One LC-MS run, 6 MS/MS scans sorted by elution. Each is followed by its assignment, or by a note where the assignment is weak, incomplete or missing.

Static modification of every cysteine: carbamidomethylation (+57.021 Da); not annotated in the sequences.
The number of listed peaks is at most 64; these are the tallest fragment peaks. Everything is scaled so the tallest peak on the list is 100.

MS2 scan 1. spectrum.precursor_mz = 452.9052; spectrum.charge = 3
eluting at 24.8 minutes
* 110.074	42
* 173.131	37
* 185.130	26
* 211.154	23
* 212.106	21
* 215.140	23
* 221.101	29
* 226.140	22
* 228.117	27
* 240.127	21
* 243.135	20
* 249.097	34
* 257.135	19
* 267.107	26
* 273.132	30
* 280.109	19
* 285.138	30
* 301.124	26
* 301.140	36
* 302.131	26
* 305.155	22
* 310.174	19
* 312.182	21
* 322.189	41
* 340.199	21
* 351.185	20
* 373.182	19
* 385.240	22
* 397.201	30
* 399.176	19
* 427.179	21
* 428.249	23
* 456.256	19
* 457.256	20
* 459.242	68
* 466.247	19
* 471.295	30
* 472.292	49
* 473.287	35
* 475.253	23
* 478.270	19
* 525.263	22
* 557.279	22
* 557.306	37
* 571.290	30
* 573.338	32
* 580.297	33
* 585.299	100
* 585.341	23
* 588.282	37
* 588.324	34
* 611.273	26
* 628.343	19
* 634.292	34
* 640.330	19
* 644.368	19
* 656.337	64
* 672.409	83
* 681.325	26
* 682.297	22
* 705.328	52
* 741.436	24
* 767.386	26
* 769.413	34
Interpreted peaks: 322.19 is y2, 459.24 is y3, 588.28 is y4, 351.19 is y5++, 185.13 is b2, 456.26 is b4, 585.30 is b5, 656.34 is b6, 769.41 is b7, 305.16 is y2-NH3, 557.31 is a5, 628.34 is a6, 110.07 is imm(H)
Candidate: AIRDEAIEHFR (0.99)
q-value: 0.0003; Residues the ladder does not order: A1-I2, R3-D4, F10-R11

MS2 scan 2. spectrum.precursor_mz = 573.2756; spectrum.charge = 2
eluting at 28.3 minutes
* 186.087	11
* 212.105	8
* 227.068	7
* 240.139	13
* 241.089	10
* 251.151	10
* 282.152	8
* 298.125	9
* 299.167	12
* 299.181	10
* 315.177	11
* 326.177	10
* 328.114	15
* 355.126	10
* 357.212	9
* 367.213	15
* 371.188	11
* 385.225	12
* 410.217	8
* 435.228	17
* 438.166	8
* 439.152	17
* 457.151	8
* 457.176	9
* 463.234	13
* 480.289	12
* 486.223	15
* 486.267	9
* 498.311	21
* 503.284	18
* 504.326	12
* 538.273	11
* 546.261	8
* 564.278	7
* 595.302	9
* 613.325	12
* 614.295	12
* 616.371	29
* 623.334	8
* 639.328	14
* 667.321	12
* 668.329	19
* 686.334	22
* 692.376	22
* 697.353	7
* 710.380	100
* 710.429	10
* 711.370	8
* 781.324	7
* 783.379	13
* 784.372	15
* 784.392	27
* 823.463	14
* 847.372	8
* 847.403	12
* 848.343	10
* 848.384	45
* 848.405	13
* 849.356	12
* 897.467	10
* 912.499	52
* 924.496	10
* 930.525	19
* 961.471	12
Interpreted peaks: 847.37 is y6, 186.09 is b2, 299.17 is b3, 783.38 is y6-CH4SO, 564.28 is prec-H2O++
Candidate: NAISFQM[Oxidation]YR (0.90)
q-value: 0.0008; Residues the ladder does not order: N1-A2, S4-R9

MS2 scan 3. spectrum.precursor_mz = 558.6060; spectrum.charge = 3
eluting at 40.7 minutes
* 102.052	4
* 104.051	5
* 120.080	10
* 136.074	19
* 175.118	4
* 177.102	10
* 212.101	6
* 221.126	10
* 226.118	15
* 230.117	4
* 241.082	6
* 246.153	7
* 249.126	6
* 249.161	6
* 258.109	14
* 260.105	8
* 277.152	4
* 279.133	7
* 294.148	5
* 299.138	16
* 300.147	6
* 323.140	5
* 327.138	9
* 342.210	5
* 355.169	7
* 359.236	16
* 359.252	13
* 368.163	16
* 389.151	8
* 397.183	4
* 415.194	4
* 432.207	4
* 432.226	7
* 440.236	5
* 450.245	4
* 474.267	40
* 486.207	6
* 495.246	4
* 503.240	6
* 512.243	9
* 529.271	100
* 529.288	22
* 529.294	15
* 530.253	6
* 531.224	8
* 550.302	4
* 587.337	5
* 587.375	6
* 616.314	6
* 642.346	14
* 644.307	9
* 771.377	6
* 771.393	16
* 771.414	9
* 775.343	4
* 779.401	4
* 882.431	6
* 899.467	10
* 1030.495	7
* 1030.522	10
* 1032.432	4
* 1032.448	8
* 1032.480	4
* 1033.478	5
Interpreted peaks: 175.12 is y1, 432.23 is y3, 529.27 is y4, 642.35 is y5, 771.39 is y6, 899.47 is y7, 1030.50 is y8, 368.16 is b3, 531.22 is b4, 644.31 is b5, 775.34 is b6, 1032.45 is b8, 415.19 is y3-NH3, 512.24 is y4-NH3, 882.43 is y7-NH3, 177.10 is a2, 616.31 is a5, 226.12 is internal-PQ, 249.16 is internal-YL-CO, 258.11 is internal-QE, 260.11 is internal-MQ, 277.15 is internal-YL, 389.15 is internal-MQE, 104.05 is imm(M), 120.08 is imm(F), 136.07 is imm(Y)
Candidate: GFYYLMQELPQER (0.99)
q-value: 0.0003; Residues the ladder does not order: G1-Y3, Q11-E12

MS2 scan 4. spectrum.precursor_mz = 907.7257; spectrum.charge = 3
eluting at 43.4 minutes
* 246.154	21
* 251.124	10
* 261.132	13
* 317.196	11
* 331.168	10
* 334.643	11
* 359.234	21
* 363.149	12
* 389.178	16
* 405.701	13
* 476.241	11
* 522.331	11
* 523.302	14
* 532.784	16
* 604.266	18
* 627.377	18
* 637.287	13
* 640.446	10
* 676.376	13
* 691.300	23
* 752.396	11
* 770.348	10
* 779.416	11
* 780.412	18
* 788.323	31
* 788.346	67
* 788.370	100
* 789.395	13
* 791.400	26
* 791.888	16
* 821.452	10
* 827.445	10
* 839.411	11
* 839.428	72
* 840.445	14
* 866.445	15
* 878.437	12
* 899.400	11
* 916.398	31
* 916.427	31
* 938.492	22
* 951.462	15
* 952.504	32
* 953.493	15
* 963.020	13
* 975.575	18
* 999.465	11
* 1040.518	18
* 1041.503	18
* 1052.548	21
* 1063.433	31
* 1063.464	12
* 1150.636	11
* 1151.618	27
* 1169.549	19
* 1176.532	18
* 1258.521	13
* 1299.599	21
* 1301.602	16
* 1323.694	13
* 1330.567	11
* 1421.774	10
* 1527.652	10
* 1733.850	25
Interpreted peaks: 246.15 is y2, 317.20 is y3, 604.27 is y6, 691.30 is y7, 788.35 is y8, 916.40 is y9, 1063.43 is y10, 1176.53 is y11, 1258.52 is b11, 770.35 is y8-H2O, 899.40 is y9-NH3, 251.12 is a2
Candidate: MFTSGIDLM[Oxidation]DMASELM[Oxidation]QPSGDDAAR (0.45); MFTSGIDLMDM[Oxidation]ASELM[Oxidation]QPSGDDAAR (0.35); M[Oxidation]FTSGIDLMDMASELM[Oxidation]QPSGDDAAR (0.10)
Same sequence; the site is what is uncertain.

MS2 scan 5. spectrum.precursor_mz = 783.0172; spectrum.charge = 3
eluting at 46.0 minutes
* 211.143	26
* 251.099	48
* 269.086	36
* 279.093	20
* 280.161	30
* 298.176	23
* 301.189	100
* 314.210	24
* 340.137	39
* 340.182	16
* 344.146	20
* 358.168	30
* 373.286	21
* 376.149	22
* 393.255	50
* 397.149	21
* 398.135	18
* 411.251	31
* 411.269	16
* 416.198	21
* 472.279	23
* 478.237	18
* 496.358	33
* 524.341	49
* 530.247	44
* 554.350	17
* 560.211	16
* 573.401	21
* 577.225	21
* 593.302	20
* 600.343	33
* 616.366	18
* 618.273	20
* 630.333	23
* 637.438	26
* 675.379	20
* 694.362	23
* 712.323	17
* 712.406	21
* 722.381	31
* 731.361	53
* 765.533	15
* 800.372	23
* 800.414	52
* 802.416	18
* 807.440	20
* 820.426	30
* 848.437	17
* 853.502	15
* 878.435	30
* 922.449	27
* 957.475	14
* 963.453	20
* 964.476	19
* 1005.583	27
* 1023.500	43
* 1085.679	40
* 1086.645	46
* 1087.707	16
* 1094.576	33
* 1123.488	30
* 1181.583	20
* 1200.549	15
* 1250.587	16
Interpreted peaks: 301.19 is y3, 530.25 is y5, 963.45 is y9, 1123.49 is y10, 279.09 is b2, 376.15 is b3, 618.27 is b5, 731.36 is b6, 878.44 is b7, 251.10 is a2, 600.34 is internal-PLELF
Candidate: DYPLELFMSQCYGNVNDPGK (0.90)
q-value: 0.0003; Residues the ladder does not order: D1-Y2, L4-E5, M8-Q10, Y12-V15, N16-D17, P18-K20

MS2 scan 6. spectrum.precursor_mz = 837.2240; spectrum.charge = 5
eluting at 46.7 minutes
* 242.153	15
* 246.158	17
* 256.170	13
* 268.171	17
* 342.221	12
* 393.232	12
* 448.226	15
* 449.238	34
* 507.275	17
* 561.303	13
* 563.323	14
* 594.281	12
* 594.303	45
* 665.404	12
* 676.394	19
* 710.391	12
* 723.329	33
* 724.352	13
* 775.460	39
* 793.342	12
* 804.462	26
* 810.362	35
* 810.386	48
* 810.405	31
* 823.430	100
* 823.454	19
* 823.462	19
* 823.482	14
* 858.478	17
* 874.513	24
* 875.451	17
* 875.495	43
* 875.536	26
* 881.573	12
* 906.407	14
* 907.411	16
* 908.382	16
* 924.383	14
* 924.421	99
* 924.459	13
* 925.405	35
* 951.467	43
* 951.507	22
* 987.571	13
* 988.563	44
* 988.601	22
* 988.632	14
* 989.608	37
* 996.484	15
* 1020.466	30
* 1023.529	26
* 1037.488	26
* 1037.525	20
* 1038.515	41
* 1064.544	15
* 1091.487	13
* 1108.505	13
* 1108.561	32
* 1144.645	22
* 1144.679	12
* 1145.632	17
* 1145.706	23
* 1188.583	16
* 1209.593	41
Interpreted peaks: 246.16 is y2, 393.23 is y3, 507.28 is y4, 594.30 is y5, 723.33 is y6, 810.39 is y7, 924.42 is y8, 1037.49 is y9, 1108.56 is y10, 1209.59 is y11, 256.17 is b3, 676.39 is b7, 775.46 is b8, 1023.53 is b10, 793.34 is y7-NH3, 906.41 is y8-H2O, 907.41 is y8-NH3, 1020.47 is y9-NH3, 724.35 is y14-NH3++, 858.48 is b9-H2O
Candidate: AALPSHVVTM[Oxidation]LDNFPTNLHPMSQLSAAITALNSESNFAR (0.85); AALPSHVVTMLDNFPTNLHPM[Oxidation]SQLSAAITALNSESNFAR (0.05)
Same sequence; the site is what is uncertain.
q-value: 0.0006; Residues the ladder does not order: A1-L3, P4-V7, T9-M10, L11-I28, A38-R39

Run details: Sample organism: Mus musculus. Sample conditions: run type: fraction series; material: cardiac mitochondria; extract: SDS-PAGE in-gel tryptic digest. Digest: trypsin. These spectra were measured on TripleTOF 5600.